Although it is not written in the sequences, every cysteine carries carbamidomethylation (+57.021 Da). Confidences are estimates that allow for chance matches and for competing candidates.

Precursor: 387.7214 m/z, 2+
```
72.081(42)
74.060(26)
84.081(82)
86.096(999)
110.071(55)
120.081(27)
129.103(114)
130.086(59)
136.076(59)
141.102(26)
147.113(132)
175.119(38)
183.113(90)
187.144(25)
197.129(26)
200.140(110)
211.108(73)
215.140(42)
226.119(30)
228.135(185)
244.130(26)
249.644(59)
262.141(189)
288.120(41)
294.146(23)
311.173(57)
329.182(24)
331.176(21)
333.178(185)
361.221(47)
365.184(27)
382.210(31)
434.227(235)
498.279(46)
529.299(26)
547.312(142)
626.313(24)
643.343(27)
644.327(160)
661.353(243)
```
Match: INLTADK (firm)
Modified residues: none | Precursor error: -0.1 ppm | Matched intensity: 83% | Bond coverage: 6 of 6 | Observed mass: 773.428 Da
Identified fragments: 147.113 (y1) | 262.141 (y2) | 333.178 (y3) | 434.227 (y4) | 547.312 (y5) | 661.353 (y6) | 228.135 (b2) | 129.103 (y1-H2O) | 130.086 (y1-NH3) | 244.130 (y2-H2O) | 529.299 (y5-H2O) | 643.343 (y6-H2O) | 644.327 (y6-NH3) | 211.108 (b2-NH3) | 200.140 (a2) | 187.144 (LT-CO internal) | 197.129 (LT-H2O internal) | 215.140 (LT internal) | 288.120 (TAD internal) | 311.173 (NLT-H2O internal) | 329.182 (NLT internal) | 74.060 (immonium T) | 84.081 (immonium K-NH3) | 86.096 (immonium L/I)

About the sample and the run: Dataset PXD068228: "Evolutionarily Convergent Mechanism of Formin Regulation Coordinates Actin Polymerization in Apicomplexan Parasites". The sample was sourced from Toxoplasma gondii ME49. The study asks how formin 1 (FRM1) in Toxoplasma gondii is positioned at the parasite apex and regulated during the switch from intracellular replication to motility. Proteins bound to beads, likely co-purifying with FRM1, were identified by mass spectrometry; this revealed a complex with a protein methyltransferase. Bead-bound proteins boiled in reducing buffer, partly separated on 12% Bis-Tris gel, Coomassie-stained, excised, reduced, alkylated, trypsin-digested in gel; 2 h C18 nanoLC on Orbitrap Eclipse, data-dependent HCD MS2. Experimental condition: strain: ME49; extract: in-gel tryptic digest. Protein digestion was performed with trypsin. Instrument | Orbitrap Eclipse.